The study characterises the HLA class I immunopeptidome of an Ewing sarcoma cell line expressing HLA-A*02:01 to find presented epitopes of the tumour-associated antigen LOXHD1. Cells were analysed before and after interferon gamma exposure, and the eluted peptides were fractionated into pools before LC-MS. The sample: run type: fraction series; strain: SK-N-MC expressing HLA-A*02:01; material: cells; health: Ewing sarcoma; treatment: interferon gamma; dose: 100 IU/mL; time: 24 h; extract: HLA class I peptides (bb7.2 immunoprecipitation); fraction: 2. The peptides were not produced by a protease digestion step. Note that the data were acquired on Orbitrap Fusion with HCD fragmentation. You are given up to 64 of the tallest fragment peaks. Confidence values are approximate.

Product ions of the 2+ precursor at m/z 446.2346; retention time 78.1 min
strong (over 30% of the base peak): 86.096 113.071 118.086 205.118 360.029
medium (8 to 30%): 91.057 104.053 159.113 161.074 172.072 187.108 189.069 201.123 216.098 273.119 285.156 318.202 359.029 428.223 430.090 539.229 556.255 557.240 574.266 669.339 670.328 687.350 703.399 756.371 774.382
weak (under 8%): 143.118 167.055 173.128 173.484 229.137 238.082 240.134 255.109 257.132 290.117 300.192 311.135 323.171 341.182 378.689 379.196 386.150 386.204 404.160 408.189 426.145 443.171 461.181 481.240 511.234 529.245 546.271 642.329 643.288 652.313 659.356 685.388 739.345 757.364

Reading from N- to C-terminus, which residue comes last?
Valine [V].

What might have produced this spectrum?
GMTNGILSV (very high, 99%)

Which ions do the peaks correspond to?
m/z 205.118: y(2)
m/z 118.086: y(1)
m/z 86.096: L/I immonium
m/z 318.202: y(3)
m/z 161.074: a(2)
m/z 201.123: internal LS
m/z 273.119: internal TNG
m/z 557.240: b(6)-NH3
m/z 669.339: b(7)-H2O
m/z 574.266: b(6)
m/z 687.350: b(7)
m/z 189.069: b(2)
m/z 556.255: b(6)-H2O
m/z 670.328: b(7)-NH3
m/z 756.371: b(8)-H2O
m/z 216.098: internal TN
m/z 774.382: b(8)
m/z 172.072: internal NG
m/z 187.108: y(2)-H2O
m/z 285.156: internal NGI
m/z 104.053: M immonium
m/z 703.399: y(7)
m/z 173.128: internal LS-CO
m/z 290.117: b(3)
m/z 300.192: y(3)-H2O
m/z 546.271: a(6)
m/z 386.150: b(4)-H2O
m/z 386.204: internal TNGI
m/z 659.356: a(7)
m/z 461.181: b(5)
m/z 685.388: y(7)-H2O
m/z 255.109: internal TNG-H2O
m/z 404.160: b(4)
m/z 443.171: b(5)-H2O